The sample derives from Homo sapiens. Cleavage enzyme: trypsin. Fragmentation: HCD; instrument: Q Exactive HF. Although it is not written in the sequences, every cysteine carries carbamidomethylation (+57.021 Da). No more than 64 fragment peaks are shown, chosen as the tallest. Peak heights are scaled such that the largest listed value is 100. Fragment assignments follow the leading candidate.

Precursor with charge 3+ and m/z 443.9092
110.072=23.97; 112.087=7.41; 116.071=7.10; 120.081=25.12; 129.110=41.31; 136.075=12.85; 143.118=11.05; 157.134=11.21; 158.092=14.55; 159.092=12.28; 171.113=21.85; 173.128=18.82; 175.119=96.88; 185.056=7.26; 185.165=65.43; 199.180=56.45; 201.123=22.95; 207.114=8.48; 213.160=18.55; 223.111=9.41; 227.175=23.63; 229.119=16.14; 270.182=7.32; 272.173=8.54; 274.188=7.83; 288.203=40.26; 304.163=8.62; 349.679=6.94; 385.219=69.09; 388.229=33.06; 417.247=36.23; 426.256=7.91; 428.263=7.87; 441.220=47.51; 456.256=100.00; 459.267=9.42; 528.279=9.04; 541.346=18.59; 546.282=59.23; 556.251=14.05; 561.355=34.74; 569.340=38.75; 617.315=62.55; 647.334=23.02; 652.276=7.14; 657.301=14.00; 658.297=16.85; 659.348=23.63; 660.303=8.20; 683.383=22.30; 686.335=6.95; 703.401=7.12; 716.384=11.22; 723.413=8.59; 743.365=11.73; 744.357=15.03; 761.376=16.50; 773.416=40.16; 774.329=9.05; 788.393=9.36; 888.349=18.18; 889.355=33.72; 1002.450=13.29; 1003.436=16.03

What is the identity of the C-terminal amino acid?
Arginine, written R.

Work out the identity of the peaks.
- 175.119: y1
- 288.203: y2
- 417.247: y3
- 647.334: y5
- 761.376: y6
- 385.219: b3
- 456.256: b4
- 569.340: b5
- 683.383: b6
- 158.092: y1-NH3
- 528.279: y4-H2O
- 743.365: y6-H2O
- 744.357: y6-NH3
- 428.263: a4
- 541.346: a5
- 112.087: imm(R-NH3)

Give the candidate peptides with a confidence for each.
RIDALNTEELR
How sure: confident, 99%
Next best: n/a

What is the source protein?
Oxidation resistance protein 1 (OXR1, Q8N573), residues 663 to 673.